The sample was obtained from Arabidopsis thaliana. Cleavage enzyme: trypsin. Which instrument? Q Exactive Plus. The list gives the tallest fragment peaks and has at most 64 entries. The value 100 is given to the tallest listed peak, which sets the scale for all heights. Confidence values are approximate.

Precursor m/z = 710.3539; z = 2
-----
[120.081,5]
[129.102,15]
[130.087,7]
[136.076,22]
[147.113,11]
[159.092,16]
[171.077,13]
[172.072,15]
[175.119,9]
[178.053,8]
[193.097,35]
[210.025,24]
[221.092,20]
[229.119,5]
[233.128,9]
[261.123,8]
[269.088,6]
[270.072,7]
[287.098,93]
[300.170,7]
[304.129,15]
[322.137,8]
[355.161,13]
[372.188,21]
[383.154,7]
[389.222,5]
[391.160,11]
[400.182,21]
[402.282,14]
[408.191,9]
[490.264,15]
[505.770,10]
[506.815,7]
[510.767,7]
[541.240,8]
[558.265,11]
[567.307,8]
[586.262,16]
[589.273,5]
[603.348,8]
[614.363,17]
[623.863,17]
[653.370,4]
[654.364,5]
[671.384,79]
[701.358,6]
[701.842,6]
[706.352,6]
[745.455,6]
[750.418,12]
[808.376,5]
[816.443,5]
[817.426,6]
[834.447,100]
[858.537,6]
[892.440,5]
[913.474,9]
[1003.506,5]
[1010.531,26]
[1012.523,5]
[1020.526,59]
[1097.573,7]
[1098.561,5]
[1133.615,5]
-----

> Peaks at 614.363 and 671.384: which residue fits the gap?
That is a gap of 57.021, so it matches glycine (G) (residue mass 57.021).

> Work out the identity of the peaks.
y1 147.113, y3 402.282, y5 614.363, y6 671.384, y7 834.447, y8 1020.526, y8++ 510.767, y9 1133.615, y9++ 567.307, b2 172.072, b3 287.098, b4 400.182, b5 586.262, y1-H2O 129.102, y1-NH3 130.087, y6-H2O 653.370, y7-H2O 816.443, y7-NH3 817.426, y8-NH3 1003.506, b3-H2O 269.088, b3-NH3 270.072, b4-NH3 383.154, a4 372.188, a5 558.265, parent-NH3++ 701.842, internal YG-CO 193.097, internal YG 221.092, internal DL 229.119, internal LW 300.170, immonium Y 136.076, immonium W 159.092

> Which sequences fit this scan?
GNDLWYGPDRVK 99%

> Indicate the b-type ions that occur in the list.
b2, b3, b4 and b5.